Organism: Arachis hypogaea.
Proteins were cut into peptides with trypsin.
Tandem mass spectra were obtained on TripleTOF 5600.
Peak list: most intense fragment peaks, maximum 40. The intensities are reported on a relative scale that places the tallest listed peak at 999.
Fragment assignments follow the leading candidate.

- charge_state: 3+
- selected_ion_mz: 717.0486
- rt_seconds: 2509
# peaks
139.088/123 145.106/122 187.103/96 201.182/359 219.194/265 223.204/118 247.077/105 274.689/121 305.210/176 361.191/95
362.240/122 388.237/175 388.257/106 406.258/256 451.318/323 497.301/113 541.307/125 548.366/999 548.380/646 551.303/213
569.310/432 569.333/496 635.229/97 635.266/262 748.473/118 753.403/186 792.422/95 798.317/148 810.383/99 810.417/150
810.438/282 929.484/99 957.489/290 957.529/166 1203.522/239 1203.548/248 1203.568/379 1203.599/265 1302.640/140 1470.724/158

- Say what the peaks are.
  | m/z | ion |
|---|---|
| 451.318 | y1 +K[iTRAQ8plex] |
| 548.366 | y2 +P |
| 274.689 | y2++ |
| 748.473 | y4 +SI |
| 406.258 | b1 +[iTRAQ8plex]-T |
| 569.333 | b2 +Y |
| 753.403 | b4 +PS |
| 810.438 | b5 +G |
| 957.489 | b6 +F |
| 1203.568 | b8 +MD |
| 1302.640 | b9 +V |
| 551.303 | b2-H2O |
| 792.422 | b5-H2O |
| 1470.724 | b11-H2O |
| 247.077 | MD internal |
| 305.210 | whole tag |

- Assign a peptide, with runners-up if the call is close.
  [iTRAQ8plex]-TYPSGFMDVVSIPK[iTRAQ8plex]
Estimated confidence: 0.99
Competing matches: none found

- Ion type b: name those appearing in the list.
  b1, b2, b4, b5, b6, b8 and b9.

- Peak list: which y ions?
  y1, y2 and y4.

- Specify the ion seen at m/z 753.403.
  m/z 753.403: b4, the first 4 residues (TYPS), charge 1+.

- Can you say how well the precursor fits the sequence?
  m/z calculated: 717.0656. Resulting error: -23.7 ppm.